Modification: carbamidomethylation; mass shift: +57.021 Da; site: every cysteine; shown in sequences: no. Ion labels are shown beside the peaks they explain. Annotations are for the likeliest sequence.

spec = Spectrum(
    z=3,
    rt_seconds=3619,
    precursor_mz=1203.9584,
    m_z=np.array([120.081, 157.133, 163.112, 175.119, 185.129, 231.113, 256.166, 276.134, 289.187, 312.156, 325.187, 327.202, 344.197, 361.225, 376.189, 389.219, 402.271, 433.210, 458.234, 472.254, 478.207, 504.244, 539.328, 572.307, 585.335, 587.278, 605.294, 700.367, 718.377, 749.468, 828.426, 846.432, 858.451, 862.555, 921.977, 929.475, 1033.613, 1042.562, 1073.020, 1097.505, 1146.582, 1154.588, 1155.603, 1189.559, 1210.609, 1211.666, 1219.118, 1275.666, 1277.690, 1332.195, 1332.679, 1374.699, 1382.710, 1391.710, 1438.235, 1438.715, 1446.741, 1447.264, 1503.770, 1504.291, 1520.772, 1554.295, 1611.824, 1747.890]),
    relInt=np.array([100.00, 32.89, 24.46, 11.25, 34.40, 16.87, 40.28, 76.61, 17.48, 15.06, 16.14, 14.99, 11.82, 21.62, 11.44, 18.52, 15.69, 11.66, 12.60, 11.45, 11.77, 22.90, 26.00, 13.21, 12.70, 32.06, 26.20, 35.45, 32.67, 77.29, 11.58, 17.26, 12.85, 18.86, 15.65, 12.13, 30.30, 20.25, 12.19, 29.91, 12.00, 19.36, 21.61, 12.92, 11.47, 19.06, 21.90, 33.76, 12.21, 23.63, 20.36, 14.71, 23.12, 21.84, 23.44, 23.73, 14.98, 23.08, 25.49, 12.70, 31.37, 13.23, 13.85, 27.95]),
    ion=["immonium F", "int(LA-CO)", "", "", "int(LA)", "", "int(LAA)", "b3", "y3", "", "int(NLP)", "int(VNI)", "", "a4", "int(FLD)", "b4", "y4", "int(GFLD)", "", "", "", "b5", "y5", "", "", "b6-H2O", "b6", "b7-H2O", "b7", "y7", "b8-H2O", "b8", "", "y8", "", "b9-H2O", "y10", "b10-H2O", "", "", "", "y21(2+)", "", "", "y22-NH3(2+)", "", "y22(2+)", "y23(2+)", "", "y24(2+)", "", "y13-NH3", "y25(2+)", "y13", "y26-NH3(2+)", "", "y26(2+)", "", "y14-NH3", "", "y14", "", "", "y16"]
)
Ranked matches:
1. AGFLDTLQTLLEFQADVNIEDNEGNLPLHLAAK - secure
PTMs: none
Precursor mass error: +4.7 ppm
Explained intensity: 73%
From protein: Cyclin-dependent kinase 4 inhibitor C (CDKN2C, P42773)
Protein positions: 80-112
Residues the ladder does not order: A1-F3, F13-V17, N18-I19, D21-E23, G24-N25, P27-L28, A31-K33

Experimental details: The sample originates from Homo sapiens. Protease for the digest: trypsin. How were the ions fragmented? By HCD.